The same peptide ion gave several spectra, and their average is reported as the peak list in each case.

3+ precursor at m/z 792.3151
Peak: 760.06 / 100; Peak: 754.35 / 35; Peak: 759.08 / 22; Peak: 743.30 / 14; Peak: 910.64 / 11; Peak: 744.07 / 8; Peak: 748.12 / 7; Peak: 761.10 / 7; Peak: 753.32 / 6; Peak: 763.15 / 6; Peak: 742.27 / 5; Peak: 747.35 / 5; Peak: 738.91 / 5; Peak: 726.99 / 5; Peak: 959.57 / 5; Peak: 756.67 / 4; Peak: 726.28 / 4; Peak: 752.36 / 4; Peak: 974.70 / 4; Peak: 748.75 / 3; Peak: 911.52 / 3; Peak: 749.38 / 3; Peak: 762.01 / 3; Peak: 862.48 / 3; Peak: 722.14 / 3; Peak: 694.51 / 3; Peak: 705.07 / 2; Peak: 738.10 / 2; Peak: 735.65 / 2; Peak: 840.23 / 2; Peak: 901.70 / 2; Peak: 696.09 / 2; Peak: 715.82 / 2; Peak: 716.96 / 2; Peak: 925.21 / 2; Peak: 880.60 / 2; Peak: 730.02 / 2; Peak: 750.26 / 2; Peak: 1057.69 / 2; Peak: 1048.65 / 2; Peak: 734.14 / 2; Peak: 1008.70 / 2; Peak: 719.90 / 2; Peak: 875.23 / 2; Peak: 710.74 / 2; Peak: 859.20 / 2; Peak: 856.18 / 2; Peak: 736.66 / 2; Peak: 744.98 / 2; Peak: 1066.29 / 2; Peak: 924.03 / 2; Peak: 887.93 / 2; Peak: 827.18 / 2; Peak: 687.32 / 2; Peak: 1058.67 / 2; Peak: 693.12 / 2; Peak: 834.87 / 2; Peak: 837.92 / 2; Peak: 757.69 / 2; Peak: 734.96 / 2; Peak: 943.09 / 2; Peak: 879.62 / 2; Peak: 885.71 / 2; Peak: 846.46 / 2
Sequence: NSQKPANEDS[Phospho]DDDSWSKEDK
Probability: 55%
Alternative assignments: NSQKPANEDSDDDSWS[Phospho]KEDK, probability 30%; NSQKPANEDSDDDS[Phospho]WSKEDK, probability 15%
Explained peaks (top candidate): b14-H3PO4(2+) (743.30), y16-H3PO4(2+) or y15(2+) (910.64), p-H3PO4(3+) (760.06)

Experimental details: Sample origin: Plasmodium falciparum. Fragment ions were generated by CID. Low-resolution MS/MS; allow 0.5 m/z on fragment masses.